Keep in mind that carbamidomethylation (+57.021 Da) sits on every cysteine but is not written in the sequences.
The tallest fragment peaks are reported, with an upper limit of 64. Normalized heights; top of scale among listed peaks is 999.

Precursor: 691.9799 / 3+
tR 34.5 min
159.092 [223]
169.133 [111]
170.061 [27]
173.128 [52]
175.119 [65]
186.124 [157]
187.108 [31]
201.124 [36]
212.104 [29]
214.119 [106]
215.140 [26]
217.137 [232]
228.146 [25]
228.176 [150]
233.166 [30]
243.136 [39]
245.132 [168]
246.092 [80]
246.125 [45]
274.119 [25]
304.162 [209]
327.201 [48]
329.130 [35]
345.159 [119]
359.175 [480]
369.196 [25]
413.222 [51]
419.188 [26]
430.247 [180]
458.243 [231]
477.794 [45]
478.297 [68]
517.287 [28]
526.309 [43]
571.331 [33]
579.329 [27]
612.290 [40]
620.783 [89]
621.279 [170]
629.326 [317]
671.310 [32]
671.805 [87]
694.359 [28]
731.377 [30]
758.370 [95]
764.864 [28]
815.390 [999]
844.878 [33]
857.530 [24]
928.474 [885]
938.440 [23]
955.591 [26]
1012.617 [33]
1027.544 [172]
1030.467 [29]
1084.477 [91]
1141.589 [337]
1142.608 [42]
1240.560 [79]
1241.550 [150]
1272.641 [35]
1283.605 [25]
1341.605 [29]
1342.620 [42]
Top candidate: ISWCSVTPNYDHHGAW(ox)K
Match confidence: 15%
Other candidates: ISWCSVTPNYDH(ox)HGAWK (5%); ISWCSVTPNYDHH(ox)GAWK (5%)
The peaks do not settle the modification site.
Ions assigned (top candidate):
159.092 [223] (imm. W)
169.133 [111] (?)
170.061 [27] (?)
173.128 [52] (a2)
175.119 [65] (?)
186.124 [157] (?)
187.108 [31] (?)
201.124 [36] (b2)
212.104 [29] (?)
214.119 [106] (?)
215.140 [26] (?)
217.137 [232] (?)
228.146 [25] (?)
228.176 [150] (?)
233.166 [30] (?)
243.136 [39] (?)
245.132 [168] (?)
246.092 [80] (?)
246.125 [45] (?)
274.119 [25] (?)
304.162 [209] (?)
327.201 [48] (?)
329.130 [35] (?)
345.159 [119] (?)
359.175 [480] (?)
369.196 [25] (b3-H2O)
413.222 [51] (?)
419.188 [26] (?)
430.247 [180] (?)
458.243 [231] (?)
477.794 [45] (?)
478.297 [68] (?)
517.287 [28] (?)
526.309 [43] (?)
571.331 [33] (?)
579.329 [27] (?)
612.290 [40] (?)
620.783 [89] (y10++)
621.279 [170] (?)
629.326 [317] (?)
671.310 [32] (y11++)
671.805 [87] (?)
694.359 [28] (?)
731.377 [30] (?)
758.370 [95] (?)
764.864 [28] (?)
815.390 [999] (?)
844.878 [33] (?)
857.530 [24] (?)
928.474 [885] (?)
938.440 [23] (?)
955.591 [26] (?)
1012.617 [33] (?)
1027.544 [172] (?)
1030.467 [29] (?)
1084.477 [91] (?)
1141.589 [337] (?)
1142.608 [42] (?)
1240.560 [79] (y10)
1241.550 [150] (?)
1272.641 [35] (?)
1283.605 [25] (?)
1341.605 [29] (y11)
1342.620 [42] (y11 iso1)

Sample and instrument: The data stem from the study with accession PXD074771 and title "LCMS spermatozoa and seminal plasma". The analysed material came from Equus caballus. The sample: material: spermatozoa (semen pellet). Digestion: trypsin. Peptides were fragmented with HCD and the spectra were recorded on Q Exactive HF.